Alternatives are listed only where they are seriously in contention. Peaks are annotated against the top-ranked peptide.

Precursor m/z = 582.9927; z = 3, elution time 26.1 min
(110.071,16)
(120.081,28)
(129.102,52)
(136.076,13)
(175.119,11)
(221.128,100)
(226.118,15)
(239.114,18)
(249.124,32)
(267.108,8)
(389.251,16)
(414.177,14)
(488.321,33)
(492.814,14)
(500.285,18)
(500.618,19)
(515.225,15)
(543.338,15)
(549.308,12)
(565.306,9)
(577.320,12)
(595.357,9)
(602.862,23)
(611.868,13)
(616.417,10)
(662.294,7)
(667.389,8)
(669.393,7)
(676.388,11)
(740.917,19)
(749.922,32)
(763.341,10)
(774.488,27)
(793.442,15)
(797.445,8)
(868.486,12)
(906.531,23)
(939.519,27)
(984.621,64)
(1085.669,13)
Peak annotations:
mz,ion
110.071,imm H
120.081,imm F
175.119,y1
221.128,a2
239.114,int HT
249.124,b2
267.108,int EH
389.251,y3
414.177,int FEH
488.321,y4
492.814,y9++
500.285,y13+++
500.618,y13+++ isotope
515.225,int FEHT
543.338,y10++
549.308,y14+++
577.320,p-NH3+++
602.862,y11-H2O++
611.868,y11++
616.417,y5
662.294,b5
667.389,y12-H2O++
676.388,y12++
740.917,y13-H2O++
749.922,y13++
763.341,b6
774.488,y7
984.621,y9
1085.669,y10
Proposed peptide: TFFEHTPIGTKVTIR
Est. probability: 50%
Also possible: TFFEHTPLGTKVTIR (50%)

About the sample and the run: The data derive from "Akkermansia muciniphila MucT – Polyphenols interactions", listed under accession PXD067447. The analysed material came from Akkermansia muciniphila ATCC BAA-835. The study examines how the gut bacterium Akkermansia muciniphila MucT adapts at the proteome level to dietary proanthocyanidins, with attention to iron acquisition and xenosiderophore uptake. Cultures were grown in basal medium with cranberry PACs, grape skin PACs, urolithin A or a vehicle control, in triplicate, and harvested after 12 and 21 hours. Sample conditions: strain: MucT (ATCC BAA-835); material: cells; medium: basal medium; treatment: vehicle control; time: 12 h. enzyme=trypsin. Run on Orbitrap Exploris 480, fragmented with HCD.